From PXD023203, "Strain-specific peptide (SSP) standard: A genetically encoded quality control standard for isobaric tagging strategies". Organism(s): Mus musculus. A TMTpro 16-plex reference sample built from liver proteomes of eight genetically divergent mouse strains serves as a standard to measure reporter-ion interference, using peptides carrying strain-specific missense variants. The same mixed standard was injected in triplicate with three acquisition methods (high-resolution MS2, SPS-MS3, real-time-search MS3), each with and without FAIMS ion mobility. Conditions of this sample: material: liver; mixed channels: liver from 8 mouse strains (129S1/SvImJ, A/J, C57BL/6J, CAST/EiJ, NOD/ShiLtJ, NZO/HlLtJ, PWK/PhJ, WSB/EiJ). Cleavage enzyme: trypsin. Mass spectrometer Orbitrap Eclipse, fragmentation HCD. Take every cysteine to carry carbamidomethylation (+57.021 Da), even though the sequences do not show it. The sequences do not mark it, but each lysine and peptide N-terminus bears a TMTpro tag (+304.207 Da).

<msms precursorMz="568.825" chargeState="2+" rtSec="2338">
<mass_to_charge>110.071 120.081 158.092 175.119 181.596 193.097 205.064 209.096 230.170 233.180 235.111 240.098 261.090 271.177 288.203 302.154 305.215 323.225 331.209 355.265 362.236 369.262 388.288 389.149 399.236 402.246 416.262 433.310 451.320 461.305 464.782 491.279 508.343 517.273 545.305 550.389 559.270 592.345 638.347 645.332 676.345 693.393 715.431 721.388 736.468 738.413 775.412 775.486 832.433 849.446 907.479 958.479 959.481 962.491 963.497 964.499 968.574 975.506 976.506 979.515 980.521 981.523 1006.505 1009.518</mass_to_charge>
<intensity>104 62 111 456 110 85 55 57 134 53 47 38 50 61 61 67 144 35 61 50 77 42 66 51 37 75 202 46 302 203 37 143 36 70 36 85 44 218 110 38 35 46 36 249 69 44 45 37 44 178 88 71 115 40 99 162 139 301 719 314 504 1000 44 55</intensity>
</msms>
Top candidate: GVMEQLR
Assignment confidence: secure
Competing matches: n/a
Modified residues: only the fixed ones | Chemical formula: C42[13C]7H86N12[15N]2O14S | Monoisotopic mass: 1135.6344 Da | Explained intensity: 28% | Bonds covered: 6 of 6 | Species: Mus musculus | Precursor neutral mass: 1135.635 Da
Fragment annotation: 175.119 [y1], 721.388 [b4], 592.345 [b3], 461.305 [b2], 416.262 [y3], 849.446 [b5], 305.215 [cleaved tag], 158.092 [y1-NH3], 362.236 [b1], 271.177 [y2-NH3], 288.203 [y2], 389.149 [internal-MEQ], 693.393 [a4], 433.310 [a2], 775.412 [y6], 399.236 [y3-NH3], 545.305 [y4], 676.345 [y5]